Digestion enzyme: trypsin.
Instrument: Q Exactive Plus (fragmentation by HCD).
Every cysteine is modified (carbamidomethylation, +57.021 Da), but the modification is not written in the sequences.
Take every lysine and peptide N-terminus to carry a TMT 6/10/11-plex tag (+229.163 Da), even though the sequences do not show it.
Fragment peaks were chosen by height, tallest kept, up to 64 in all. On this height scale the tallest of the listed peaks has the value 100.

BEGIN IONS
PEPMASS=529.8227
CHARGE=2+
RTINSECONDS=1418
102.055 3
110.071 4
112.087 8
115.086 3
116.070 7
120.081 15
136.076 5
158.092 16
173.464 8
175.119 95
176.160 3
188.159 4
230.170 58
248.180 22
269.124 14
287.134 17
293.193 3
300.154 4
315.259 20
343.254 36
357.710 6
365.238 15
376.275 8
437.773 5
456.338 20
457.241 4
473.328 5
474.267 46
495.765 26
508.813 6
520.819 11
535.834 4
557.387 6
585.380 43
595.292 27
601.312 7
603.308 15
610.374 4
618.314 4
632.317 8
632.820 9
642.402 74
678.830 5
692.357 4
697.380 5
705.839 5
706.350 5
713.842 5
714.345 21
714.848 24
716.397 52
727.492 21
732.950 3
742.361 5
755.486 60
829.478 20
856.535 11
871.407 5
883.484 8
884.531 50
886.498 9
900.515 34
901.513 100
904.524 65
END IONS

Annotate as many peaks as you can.
imm. E (102.055) | imm. R-17 (112.087) | y1-17 (158.092) | y1 (175.119) | intact tag (230.170) | y2-17 (287.134) | LEG internal (300.154) | a1 (315.259) | b1 (343.254) | b2 (456.338) | y4-17 (457.241) | y4 (474.267) | prec-18(2+) (520.819) | a3 (557.387) | b3 (585.380) | y5 (603.308) | b4 (642.402) | y6 (716.397) | a5 (727.492) | b5 (755.486) | a6 (856.535) | b6 (884.531)

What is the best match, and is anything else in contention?
#1 ILEGLER, probability 99%

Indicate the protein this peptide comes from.
Zn(2)-C6 fungal-type domain-containing protein (CTHT_0050850, G0SD53, Chaetomium thermophilum), residues 1019 to 1025.

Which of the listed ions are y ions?
y1, y4, y5 and y6.

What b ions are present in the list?
b1, b2, b3, b4, b5 and b6.